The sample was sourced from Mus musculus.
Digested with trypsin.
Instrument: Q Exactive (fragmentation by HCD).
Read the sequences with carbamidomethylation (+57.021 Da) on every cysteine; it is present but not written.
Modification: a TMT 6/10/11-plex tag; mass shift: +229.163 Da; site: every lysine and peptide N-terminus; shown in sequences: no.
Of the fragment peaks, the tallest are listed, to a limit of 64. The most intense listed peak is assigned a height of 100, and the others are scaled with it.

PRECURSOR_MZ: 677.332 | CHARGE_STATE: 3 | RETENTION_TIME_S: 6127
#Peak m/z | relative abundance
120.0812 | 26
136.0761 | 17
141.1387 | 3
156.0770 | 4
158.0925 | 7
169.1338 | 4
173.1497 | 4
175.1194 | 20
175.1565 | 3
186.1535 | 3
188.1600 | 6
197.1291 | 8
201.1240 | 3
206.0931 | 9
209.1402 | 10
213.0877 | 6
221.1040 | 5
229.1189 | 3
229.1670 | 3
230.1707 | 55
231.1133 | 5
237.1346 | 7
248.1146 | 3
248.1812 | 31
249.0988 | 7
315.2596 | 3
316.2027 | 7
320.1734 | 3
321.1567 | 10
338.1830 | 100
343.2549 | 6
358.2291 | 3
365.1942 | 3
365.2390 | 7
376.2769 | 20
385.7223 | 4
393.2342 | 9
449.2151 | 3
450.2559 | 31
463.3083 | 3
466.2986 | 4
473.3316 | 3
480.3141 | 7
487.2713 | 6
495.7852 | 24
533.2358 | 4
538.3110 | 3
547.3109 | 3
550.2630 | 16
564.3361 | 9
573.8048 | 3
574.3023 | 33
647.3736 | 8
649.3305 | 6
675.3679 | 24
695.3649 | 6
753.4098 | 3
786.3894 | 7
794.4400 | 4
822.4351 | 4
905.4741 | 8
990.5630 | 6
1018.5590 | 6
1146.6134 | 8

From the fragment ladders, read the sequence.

The precursor's neutral mass is 2028.974 Da, given m/z 677.332 and charge 3+.

The y ions, taken from the C-terminus, build up from water plus a proton (19.018):
y1 175.1194: +156.1016 = R
y2 338.1830: +163.0636 = Y
y4 550.2630: +212.0800 = a gap that may be D + P (this step gives no order)
y5 649.3305: +99.0675 = V
y6 786.3894: +137.0589 = H
The whole peptide (MH+) lies 1243.59 above the last y ion, matching a gap of unknown composition

b ladder, starting at 1.007 for a proton, read from the N-terminus:
b1 393.2342: +392.2269 = Y with the terminal +229.16
b2 450.2559: +57.0217 = G
b3 547.3109: +97.0550 = P
b4 675.3679: +128.0570 = Q
b5 822.4351: +147.0672 = F

b 822.4351 plus y 786.3894 differs from the neutral mass plus two protons by 422.16 = a gap of unknown composition

These steps get as far as YGPQF(422.16 Da)HV(212.0800 Da)YR, leaving the gaps open.

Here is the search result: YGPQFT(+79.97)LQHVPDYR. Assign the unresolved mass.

The gap of 422.16 is T(+79.97)LQ, calculated 422.157.
The gap of 212.0800 is PD, calculated 212.080.
Total: 2028.966 Da calculated, 2028.974 Da from the precursor.

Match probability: 0.99
Peak labels:
- 338.1830: y2
- 230.1707: whole tag
- 450.2559: b2
- 120.0812: imm. F
- 675.3679: b4
- 175.1194: y1
- 136.0761: imm. Y
- 550.2630: y4
- 209.1402: internal HV-CO
- 321.1567: y2-NH3
- 393.2342: b1
- 1146.6134: b8-H3PO4
- 647.3736: a4
- 905.4741: b6-H3PO4
- 197.1291: internal VP
- 158.0925: y1-NH3
- 786.3894: y6
- 365.2390: a1
- 237.1346: internal HV
- 649.3305: y5
- 213.0877: internal PD
- 1018.5590: b7-H3PO4
- 794.4400: a5
- 533.2358: y4-NH3
- 169.1338: internal VP-CO
- 822.4351: b5
- 320.1734: y2-H2O
- 365.1942: internal QHV
- 449.2151: y7-NH3++
- 547.3109: b3